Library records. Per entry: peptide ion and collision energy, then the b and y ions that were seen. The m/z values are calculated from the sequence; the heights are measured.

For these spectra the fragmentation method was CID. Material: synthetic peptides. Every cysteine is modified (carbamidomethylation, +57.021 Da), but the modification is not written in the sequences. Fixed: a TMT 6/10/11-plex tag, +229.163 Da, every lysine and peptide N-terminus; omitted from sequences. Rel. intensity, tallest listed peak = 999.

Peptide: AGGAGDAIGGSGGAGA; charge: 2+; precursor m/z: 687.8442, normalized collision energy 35
275.135 10 y4+
301.207 10 b1+
332.156 40 y5+
419.188 20 y6+
476.210 50 y7+
486.287 30 b4+
533.231 470 y8+
543.309 10 b5+
646.315 90 y9+
658.336 50 b6+
717.353 20 y10+
729.373 180 b7+
842.457 999 b8+
889.401 30 y12+
899.478 160 b9+
956.500 90 b10+
1043.532 130 b11+
1074.481 20 y15+
1100.553 50 b12+
1157.575 50 b13+

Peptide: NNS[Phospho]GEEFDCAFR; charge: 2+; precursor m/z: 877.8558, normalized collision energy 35
322.187 110 y2+
344.213 110 b1+
393.224 100 y3+
458.256 80 b2+
472.700 20 y7++
537.221 10 y8++
553.255 999 y4+
625.254 30 b3+
649.231 40 y10++
668.282 130 y5+
706.253 30 y11++
811.318 410 b5+
815.350 330 y6+
940.361 150 b6+
944.393 250 y7+
1073.436 40 y8+
1087.429 120 b7+
1130.457 619 y9+
1202.456 440 b8+
1297.455 50 y10+
1362.487 30 b9+
1411.498 30 y11+
1433.524 30 b10+
1580.593 80 b11+

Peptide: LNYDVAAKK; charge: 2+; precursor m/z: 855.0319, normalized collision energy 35
343.254 110 b1+
376.276 400 y1+
438.308 20 y4++
457.297 140 b2+
487.842 330 y5++
545.355 50 y6++
620.361 110 b3+
626.887 70 y7++
667.398 250 b8++
683.908 120 y8++
733.534 240 y2+
735.387 999 b4+
804.571 290 y3+
834.456 380 b5+
875.608 350 y4+
905.493 190 b6+
974.676 839 y5+
976.530 160 b7+
1089.703 210 y6+
1252.767 140 y7+
1333.788 160 b8+
1366.809 280 y8+

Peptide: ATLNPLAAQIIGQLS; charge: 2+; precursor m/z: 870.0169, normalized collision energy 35
404.214 143 y4+
515.339 285 b3+
517.298 285 y5+
629.382 713 b4+
630.382 428 y6+
758.441 571 y7+
829.478 856 y8+
839.519 856 b6+
910.556 856 b7+
981.593 856 b8+
1109.652 713 b9+
1110.652 713 y11+
1222.736 713 b10+
1224.695 285 y12+
1335.820 999 b11+
1392.841 143 b12+